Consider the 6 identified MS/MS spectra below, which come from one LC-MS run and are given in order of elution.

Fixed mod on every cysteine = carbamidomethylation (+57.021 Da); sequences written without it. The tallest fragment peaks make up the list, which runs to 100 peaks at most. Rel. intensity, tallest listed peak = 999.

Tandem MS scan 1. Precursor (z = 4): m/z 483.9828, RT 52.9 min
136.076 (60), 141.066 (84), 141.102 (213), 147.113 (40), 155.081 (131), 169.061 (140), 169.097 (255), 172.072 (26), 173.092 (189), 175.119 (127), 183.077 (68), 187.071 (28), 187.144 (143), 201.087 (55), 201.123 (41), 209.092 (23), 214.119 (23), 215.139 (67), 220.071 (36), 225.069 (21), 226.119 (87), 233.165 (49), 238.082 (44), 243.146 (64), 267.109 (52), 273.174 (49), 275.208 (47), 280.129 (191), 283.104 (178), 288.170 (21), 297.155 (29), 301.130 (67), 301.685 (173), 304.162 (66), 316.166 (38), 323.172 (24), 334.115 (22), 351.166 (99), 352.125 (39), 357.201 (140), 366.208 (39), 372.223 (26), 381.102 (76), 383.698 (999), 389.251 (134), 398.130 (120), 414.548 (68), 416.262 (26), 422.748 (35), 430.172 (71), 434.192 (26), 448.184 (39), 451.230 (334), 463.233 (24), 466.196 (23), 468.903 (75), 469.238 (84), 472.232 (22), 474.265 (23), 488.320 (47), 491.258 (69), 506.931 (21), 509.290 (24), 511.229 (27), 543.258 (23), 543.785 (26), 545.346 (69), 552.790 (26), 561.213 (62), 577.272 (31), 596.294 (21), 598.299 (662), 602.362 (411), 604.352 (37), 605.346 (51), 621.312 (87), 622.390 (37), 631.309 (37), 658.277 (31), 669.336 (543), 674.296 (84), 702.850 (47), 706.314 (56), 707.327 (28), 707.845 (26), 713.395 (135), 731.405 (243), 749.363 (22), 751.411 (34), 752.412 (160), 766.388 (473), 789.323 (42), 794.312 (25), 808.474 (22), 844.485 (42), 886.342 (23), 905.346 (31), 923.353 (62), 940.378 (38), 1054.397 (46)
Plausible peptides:
1) EGNDLYHEMIEGGVNKK | firm
Molecular formula: C82H129N23O29S
Precursor error: -1.4 ppm
Cleavages seen: 12 of 16
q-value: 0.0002
Fragment matches:
602.362	y6
731.405	y7
283.104	b3-H2O
301.685	y6^2+
169.061	b2-H2O
357.201	y7-H2O^2+
713.395	y7-H2O
389.251	y3
398.130	b4-H2O
469.238	y12^3+ isotope
468.903	y12^3+
430.172	internal-YHE
545.346	y5
414.548	y11^3+
561.213	internal-YHEM
136.076	imm Y
273.174	y5^2+
275.208	y2
702.850	y12^2+
488.320	y4
844.485	y8
147.113	y1
366.208	y7^2+
940.378	b8-H2O
422.748	y8^2+
187.071	b2
372.223	y3-NH3
543.785	y10-H2O^2+
552.790	y10^2+
543.258	internal-LYHE
214.119	internal-GGV

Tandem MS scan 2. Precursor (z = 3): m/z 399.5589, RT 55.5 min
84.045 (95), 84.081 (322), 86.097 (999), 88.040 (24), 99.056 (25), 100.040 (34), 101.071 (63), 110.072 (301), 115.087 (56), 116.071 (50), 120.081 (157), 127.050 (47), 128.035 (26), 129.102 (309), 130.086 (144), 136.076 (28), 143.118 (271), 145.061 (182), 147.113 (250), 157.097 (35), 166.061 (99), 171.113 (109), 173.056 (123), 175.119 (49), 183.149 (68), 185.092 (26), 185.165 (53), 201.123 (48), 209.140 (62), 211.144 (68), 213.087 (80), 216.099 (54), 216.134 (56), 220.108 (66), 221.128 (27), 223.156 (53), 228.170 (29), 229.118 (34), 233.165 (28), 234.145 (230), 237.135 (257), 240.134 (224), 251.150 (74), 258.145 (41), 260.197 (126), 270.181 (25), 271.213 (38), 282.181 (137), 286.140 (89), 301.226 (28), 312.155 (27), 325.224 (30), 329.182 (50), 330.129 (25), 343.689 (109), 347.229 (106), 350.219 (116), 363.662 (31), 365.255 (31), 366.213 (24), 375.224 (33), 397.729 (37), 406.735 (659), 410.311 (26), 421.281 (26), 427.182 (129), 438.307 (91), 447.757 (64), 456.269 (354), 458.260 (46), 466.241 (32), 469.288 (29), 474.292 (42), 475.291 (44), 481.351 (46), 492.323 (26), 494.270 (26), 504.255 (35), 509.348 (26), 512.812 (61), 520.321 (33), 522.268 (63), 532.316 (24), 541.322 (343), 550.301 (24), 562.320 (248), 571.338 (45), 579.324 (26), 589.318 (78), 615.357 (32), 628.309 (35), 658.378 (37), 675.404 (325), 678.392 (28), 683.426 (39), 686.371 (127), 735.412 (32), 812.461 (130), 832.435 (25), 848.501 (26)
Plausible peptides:
1) DGLVHISQLSK | firm
Molecular formula: C52H89N15O17
Precursor error: -1.0 ppm
Cleavages seen: 10 of 10
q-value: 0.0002
Fragment matches:
86.097	imm L/I
406.735	y7^2+
456.269	y8^2+
541.322	y10^2+
675.404	y6
84.081	imm K-NH3
129.102	y1-H2O
110.072	imm H
143.118	internal-GL-CO
237.135	internal-VH
147.113	y1
562.320	y5
234.145	y2
145.061	a2
130.086	y1-NH3
812.461	y7
173.056	b2
350.219	internal-LVH
171.113	internal-GL
347.229	y3
84.045	imm Q-NH3
286.140	b3
251.150	internal-HI
447.757	y8-NH3^2+
522.268	b5
101.071	imm Q
209.140	internal-VH-CO
512.812	y9^2+
216.134	y2-H2O
216.099	internal-SQ
223.156	internal-HI-CO
329.182	internal-ISQ
201.123	internal-IS
458.260	y4-NH3
475.291	y4
258.145	a3
397.729	y7-H2O^2+
658.378	y6-NH3
504.255	b5-H2O
466.241	internal-HISQ
494.270	a5
832.435	b8-H2O
270.181	internal-GLV
88.040	a1
532.316	y10-H2O^2+
Likely interfering peptide: KVPLAPDVDLK (3+), giving b2 228.170, y2 260.197, b3 325.224, y3 375.224, b4 438.307, y4 474.292, b5 509.348, y5 589.318, y6 686.371

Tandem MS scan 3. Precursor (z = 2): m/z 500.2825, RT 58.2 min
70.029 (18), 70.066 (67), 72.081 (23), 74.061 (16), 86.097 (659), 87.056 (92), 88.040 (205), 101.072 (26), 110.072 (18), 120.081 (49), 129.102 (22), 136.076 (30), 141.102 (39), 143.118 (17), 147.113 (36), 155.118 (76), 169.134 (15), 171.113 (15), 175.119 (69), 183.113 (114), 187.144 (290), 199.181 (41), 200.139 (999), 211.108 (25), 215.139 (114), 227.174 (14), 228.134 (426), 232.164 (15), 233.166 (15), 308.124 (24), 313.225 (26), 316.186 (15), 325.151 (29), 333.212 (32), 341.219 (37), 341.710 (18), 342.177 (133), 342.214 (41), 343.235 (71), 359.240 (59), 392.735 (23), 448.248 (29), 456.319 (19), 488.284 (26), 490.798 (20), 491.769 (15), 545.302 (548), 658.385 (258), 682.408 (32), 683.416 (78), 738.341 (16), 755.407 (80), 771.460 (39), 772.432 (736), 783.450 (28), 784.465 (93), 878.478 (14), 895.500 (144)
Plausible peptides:
1) NINIGEALR | firm
Molecular formula: C42H74N14O14
Precursor error: -0.4 ppm
Cleavages seen: 6 of 8
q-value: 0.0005
Fragment matches:
200.139	a2
772.432	y7
86.097	imm L/I
545.302	y5
228.134	b2
658.385	y6
342.177	b3
87.056	a1
755.407	y7-NH3
175.119	y1
359.240	y3
342.214	y3-NH3
341.219	internal-INI
325.151	b3-NH3
488.284	y4
211.108	b2-NH3
143.118	internal-IG-CO
171.113	internal-IG
491.769	parent-NH3^2+

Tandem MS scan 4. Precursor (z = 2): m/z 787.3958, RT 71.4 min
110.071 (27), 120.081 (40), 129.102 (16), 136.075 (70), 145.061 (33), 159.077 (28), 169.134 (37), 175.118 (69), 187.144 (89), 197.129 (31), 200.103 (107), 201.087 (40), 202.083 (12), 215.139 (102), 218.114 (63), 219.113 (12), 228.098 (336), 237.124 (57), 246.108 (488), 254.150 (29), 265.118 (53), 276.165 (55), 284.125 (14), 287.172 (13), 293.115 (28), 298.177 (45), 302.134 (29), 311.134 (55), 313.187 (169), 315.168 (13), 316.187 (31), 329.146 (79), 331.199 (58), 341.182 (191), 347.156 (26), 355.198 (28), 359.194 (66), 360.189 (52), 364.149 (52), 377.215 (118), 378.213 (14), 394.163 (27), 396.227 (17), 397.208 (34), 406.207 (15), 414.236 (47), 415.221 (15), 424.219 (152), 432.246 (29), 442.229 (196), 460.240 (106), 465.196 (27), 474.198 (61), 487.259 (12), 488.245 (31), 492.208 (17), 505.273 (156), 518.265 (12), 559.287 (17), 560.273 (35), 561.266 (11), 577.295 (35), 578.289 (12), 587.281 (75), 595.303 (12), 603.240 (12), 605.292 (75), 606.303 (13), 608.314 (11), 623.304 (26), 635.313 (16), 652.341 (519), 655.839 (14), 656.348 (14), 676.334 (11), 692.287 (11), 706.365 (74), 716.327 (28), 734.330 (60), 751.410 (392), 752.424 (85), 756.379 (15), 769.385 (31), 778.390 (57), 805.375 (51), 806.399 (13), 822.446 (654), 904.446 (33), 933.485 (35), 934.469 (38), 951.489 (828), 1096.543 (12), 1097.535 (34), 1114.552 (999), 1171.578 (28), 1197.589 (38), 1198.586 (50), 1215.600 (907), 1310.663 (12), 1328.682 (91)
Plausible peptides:
1) SGTLTYEAVFQTTR | firm
Molecular formula: C69H108N18O24
Precursor error: -0.9 ppm
Cleavages seen: 12 of 13
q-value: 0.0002
Fragment matches:
1114.552	y9
1215.600	y10
951.489	y8
822.446	y7
652.341	y5
246.108	b3
751.410	y6
228.098	b3-H2O
442.229	b5-H2O
341.182	b4-H2O
505.273	y4
377.215	y3
460.240	b5
215.139	internal-TL
1328.682	y11
187.144	internal-TL-CO
605.292	b6-H2O
706.365	y12-H2O^2+
136.075	imm Y
175.118	y1
359.194	b4
218.114	a3
734.330	b7-H2O
331.199	a4
237.124	internal-TY-CO
778.390	parent-H2O^2+
276.165	y2
265.118	internal-TY
364.149	internal-YEA
360.189	y3-NH3
805.375	b8-H2O
1198.586	b11 isotope
298.177	internal-TLT-H2O
201.087	internal-EA
120.081	imm F
934.469	y8-NH3
1197.589	b11
933.485	y8-H2O
1097.535	y9-NH3
904.446	b9-H2O
145.061	b2
316.187	internal-TLT
197.129	internal-TL-H2O
488.245	y4-NH3
432.246	a5
293.115	internal-YE
159.077	internal-GT
465.196	internal-TYEA
394.163	internal-TYE
623.304	b6
635.313	y5-NH3
655.839	y11-H2O^2+
1096.543	y9-H2O
487.259	y4-H2O
1310.663	y11-H2O

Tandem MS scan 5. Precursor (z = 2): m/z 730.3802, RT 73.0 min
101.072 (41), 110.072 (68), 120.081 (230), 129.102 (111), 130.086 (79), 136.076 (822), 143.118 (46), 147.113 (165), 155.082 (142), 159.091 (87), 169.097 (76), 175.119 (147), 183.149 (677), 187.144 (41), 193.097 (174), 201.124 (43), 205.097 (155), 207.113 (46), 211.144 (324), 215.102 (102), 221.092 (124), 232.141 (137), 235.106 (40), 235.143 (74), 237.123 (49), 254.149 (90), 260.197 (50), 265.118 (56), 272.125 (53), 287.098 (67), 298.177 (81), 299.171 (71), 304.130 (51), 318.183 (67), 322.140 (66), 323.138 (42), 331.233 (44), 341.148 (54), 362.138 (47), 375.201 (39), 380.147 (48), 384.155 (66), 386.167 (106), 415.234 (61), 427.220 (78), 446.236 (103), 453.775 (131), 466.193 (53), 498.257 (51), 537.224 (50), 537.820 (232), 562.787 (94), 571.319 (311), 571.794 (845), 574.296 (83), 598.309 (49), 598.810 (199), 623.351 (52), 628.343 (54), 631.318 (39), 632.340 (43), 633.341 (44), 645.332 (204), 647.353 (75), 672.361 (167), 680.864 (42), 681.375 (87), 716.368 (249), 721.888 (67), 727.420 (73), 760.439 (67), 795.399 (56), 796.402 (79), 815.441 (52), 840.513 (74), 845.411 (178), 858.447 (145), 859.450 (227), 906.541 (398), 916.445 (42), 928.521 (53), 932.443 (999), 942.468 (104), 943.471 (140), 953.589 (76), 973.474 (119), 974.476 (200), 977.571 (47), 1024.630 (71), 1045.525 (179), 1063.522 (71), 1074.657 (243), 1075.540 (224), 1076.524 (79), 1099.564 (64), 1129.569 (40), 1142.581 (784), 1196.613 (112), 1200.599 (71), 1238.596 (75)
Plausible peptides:
1) FGIPISEAAQAAER | firm
Molecular formula: C64H102N18O21
Precursor error: -0.6 ppm
Cleavages seen: 11 of 13
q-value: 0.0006
Fragment matches:
932.443	y9
571.794	y11^2+
1142.581	y11
716.368	y7
120.081	imm F
645.332	y6
1045.525	y10
845.411	y8
205.097	b2
175.119	y1
446.236	y4
562.787	y11-H2O^2+
574.296	y5
298.177	internal-PIS
427.220	internal-PISE
318.183	b3
415.234	b4
272.125	internal-EAA
498.257	internal-PISEA
101.072	imm Q
375.201	y3

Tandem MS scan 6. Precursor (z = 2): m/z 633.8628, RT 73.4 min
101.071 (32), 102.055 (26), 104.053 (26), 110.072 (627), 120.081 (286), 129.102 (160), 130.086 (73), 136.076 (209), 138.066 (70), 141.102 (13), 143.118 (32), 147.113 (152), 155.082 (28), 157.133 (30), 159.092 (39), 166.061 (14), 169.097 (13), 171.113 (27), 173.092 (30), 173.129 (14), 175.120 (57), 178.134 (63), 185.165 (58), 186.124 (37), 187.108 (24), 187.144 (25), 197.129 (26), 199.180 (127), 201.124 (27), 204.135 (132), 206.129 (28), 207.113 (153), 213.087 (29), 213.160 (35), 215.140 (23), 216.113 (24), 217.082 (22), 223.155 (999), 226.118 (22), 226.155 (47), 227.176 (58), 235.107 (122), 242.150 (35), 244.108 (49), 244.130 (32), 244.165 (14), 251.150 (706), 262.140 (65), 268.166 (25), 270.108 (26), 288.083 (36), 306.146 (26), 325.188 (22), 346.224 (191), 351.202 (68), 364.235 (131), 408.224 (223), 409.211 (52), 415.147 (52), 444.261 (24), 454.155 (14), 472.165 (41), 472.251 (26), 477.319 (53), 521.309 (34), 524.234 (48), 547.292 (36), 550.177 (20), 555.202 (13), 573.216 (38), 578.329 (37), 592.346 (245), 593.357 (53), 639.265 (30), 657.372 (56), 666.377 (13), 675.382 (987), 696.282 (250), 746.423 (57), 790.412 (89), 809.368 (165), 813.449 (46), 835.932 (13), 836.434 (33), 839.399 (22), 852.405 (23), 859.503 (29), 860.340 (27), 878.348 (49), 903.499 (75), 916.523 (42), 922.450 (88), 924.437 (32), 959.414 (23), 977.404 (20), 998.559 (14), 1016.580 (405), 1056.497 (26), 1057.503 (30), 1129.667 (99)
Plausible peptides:
1) HILLDPGIGFGK | firm
Molecular formula: C60H95N15O15
Precursor error: -1.7 ppm
Cleavages seen: 11 of 11
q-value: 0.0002
Fragment matches:
223.155	a2
675.382	y7
251.150	b2
110.072	imm H
1016.580	y10
120.081	imm F
592.346	b5
408.224	y4
346.224	b3-H2O
129.102	y1-H2O
147.113	y1
204.135	y2
364.235	b3
199.180	internal-IL-CO
1129.667	y11
790.412	y8
903.499	y9
130.086	y1-NH3
351.202	y3
227.176	internal-IL
746.423	b7
477.319	b4
916.523	b9
186.124	y2-H2O
578.329	y6
521.309	y5
143.118	internal-GI-CO
213.087	internal-DP
859.503	b8
155.082	internal-PG
171.113	internal-GI
270.108	internal-DPG
268.166	internal-PGI
187.108	y2-NH3
325.188	internal-PGIG
998.559	y10-H2O

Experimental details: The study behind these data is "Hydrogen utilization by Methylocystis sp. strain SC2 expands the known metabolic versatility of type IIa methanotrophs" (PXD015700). Species: Methylocystis hydrogenophila. The enzyme used for digestion was trypsin. The spectra were recorded on Q Exactive.